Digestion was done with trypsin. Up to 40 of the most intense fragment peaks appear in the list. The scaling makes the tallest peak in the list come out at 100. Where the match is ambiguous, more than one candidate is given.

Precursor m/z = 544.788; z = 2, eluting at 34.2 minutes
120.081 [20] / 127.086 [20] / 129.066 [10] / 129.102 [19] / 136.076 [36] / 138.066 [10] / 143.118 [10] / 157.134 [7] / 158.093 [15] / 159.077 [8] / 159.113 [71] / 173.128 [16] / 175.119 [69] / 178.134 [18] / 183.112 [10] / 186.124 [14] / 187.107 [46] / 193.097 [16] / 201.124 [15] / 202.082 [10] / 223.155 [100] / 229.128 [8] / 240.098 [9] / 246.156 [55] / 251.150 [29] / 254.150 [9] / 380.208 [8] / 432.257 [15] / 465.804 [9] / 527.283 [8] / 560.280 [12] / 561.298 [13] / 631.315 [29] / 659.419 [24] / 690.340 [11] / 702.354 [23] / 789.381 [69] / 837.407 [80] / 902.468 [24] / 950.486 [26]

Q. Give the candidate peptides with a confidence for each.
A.
1. SVISAAQADAR, 99%

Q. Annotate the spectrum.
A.
m/z 158.093: y1-NH3
m/z 159.077: internal-SA
m/z 159.113: a2
m/z 173.128: internal-IS-CO
m/z 175.119: y1
m/z 183.112: internal-IS-H2O
m/z 187.107: b2
m/z 201.124: internal-IS
m/z 229.128: y2-NH3
m/z 246.156: y2
m/z 560.280: y5
m/z 631.315: y6
m/z 702.354: y7
m/z 789.381: y8
m/z 902.468: y9